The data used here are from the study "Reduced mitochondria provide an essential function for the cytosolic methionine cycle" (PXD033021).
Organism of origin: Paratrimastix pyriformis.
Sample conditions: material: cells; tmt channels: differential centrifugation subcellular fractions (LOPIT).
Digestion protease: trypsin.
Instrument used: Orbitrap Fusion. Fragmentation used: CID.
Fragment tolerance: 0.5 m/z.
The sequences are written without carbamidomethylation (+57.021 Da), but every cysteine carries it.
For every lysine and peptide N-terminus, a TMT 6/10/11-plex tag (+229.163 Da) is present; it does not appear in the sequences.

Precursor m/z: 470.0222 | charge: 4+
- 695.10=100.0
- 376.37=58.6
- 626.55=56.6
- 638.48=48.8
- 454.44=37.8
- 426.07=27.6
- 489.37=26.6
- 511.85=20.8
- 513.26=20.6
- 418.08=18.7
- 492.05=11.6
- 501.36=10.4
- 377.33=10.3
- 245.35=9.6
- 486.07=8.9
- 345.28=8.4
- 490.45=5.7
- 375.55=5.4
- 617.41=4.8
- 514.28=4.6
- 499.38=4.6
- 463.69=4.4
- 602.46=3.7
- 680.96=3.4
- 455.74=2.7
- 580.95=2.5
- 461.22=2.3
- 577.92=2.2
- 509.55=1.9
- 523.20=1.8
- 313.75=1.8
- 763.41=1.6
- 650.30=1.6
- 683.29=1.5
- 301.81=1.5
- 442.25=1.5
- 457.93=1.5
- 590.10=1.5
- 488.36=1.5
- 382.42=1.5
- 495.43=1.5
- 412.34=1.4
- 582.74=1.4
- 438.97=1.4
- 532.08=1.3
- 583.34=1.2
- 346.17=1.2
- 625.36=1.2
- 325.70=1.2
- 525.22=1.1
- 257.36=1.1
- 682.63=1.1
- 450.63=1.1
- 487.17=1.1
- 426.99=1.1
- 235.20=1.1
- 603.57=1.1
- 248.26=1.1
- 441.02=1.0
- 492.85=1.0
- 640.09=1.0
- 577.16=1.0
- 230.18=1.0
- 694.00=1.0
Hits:
1. DPALPHHYDIIK, 99%
PTMs: only the fixed ones | Elemental formula: C82[13C]8H139N19[15N]2O22 | Calculated monoisotopic mass: 1876.0613 Da | Precursor error: -0.8 ppm | Share of listed intensity explained: 76% | Bond coverage: 9 of 11 | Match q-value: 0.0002 | From protein: Uncharacterized protein (PAPYR_4690, A0ABQ8UJJ0) | Order not shown by the fragments: P2-A3
Peak identities:
- 376.37: y1
- 489.37: y2
- 245.35: y2^2
- 602.46: y3
- 577.92: y7^2
- 626.55: y8^2
- 418.08: y8^3
- 455.74: y9^3
- 511.85: y11^3
- 345.28: b1
- 513.26: b3
- 499.38: b7^2
- 580.95: b8^2
- 638.48: b9^2
- 426.07: b9^3
- 695.10: b10^2
- 617.41: y8-H2O^2
- 377.33: y1 isotope
- 514.28: b3 isotope
- 603.57: y3 isotope